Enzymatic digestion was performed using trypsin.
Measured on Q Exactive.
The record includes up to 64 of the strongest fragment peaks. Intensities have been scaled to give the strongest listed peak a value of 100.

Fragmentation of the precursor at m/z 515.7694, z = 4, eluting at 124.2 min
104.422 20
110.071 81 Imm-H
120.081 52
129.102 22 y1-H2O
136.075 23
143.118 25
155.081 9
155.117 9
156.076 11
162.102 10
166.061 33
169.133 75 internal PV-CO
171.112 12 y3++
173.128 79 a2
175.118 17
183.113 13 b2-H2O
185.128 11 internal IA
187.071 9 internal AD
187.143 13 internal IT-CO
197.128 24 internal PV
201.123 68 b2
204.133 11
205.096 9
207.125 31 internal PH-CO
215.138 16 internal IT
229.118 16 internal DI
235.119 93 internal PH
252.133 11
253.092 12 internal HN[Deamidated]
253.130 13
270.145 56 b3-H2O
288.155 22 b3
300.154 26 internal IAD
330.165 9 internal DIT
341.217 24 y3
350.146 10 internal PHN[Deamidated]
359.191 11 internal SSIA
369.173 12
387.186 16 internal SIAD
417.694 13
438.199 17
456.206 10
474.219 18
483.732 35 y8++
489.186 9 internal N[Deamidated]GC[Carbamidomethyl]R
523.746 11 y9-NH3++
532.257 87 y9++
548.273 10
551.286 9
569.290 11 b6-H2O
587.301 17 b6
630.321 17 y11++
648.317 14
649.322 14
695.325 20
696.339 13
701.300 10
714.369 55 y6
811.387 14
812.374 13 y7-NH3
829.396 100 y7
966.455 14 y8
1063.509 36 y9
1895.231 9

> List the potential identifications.
ISSIADITPVPHN[Deamidated]GC[Carbamidomethyl]RPPK
Confidence: secure

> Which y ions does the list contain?
y3, y6, y7, y8, y9 and y11.